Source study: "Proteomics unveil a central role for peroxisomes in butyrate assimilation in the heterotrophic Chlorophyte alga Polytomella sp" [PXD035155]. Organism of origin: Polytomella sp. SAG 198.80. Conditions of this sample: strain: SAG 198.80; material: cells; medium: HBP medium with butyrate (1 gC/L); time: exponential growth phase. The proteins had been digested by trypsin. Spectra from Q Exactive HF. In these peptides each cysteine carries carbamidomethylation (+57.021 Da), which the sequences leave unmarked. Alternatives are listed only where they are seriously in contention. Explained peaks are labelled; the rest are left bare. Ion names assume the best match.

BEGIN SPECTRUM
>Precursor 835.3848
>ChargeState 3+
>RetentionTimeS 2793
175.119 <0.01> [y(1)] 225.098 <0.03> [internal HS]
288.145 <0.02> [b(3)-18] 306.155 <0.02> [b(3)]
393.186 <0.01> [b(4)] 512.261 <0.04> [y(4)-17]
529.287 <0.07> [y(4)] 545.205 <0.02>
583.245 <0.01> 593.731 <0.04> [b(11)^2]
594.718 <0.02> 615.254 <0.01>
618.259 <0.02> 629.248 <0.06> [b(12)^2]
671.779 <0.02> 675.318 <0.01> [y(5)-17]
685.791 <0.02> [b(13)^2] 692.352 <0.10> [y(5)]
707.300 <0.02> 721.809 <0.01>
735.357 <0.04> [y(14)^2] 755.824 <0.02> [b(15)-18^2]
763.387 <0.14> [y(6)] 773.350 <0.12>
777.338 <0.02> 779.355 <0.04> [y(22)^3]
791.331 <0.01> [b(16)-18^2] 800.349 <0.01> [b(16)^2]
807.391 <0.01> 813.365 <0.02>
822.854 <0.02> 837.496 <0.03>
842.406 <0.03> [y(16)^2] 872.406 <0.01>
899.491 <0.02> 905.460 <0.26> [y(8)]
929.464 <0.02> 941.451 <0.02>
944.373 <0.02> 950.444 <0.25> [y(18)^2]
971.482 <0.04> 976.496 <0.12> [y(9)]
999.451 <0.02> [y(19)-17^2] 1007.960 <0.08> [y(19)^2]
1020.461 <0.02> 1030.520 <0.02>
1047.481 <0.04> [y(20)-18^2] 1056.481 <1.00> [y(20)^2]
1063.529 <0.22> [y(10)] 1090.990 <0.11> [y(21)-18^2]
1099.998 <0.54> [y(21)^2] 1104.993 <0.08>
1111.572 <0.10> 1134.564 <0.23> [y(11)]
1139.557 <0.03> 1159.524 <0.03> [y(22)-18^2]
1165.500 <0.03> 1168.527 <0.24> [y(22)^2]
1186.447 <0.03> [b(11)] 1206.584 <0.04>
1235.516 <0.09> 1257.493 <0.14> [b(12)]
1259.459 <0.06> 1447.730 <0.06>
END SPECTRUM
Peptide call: APHSPDSEVDEAIASAAAAYPAWR and a sodium ion in place of a proton (+21.982 Da), position not fixed by the fragments - 0.90
Protein match: methylmalonate-semialdehyde dehydrogenase (CoA acylating) (PPAR00522_LOCUS416, A0A7S0UIT6)